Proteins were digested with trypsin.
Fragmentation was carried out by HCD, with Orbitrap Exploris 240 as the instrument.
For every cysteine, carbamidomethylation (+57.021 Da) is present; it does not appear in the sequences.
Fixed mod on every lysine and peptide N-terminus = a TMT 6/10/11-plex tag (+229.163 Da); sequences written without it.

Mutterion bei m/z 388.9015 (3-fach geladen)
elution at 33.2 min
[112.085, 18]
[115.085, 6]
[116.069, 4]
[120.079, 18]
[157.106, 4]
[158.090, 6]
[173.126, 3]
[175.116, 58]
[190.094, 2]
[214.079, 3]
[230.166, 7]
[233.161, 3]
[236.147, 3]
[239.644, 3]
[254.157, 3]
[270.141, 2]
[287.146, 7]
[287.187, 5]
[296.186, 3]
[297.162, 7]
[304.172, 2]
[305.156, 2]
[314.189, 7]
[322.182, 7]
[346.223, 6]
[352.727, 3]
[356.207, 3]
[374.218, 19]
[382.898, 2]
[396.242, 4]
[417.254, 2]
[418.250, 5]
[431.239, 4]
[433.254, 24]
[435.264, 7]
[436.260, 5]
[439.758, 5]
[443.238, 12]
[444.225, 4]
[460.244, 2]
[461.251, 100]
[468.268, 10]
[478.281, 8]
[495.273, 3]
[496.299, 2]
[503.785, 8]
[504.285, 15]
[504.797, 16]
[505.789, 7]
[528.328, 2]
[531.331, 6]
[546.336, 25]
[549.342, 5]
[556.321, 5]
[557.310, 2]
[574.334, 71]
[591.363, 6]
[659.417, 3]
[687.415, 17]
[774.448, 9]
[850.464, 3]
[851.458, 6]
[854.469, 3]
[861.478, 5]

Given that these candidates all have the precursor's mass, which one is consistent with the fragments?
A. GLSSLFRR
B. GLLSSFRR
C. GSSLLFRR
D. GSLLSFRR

C - GSSLLFRR.

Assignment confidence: 0.99
Ion assignments:
- y1, 175.116
- y3, 478.281
- y3^2, 239.644
- y4, 591.363
- y4^2, 296.186
- y5^2, 352.727
- y6^2, 396.242
- y7^2, 439.758
- b1, 287.187
- b2, 374.218
- b3, 461.251
- b4, 574.334
- b5, 687.415
- y1-H2O, 157.106
- y1-NH3, 158.090
- y2-NH3, 314.189
- y6-NH3, 774.448
- y7-NH3, 861.478
- b2-H2O, 356.207
- b3-H2O, 443.238
- b4-H2O, 556.321
- a2, 346.223
- a3, 433.254
- a4, 546.336
- a5, 659.417
- parent-H2O^3, 382.898
- internal-FR, 304.172
- internal-LFR, 417.254
- imm(R-NH3), 112.085
- imm(F), 120.079
- tag ion, 230.166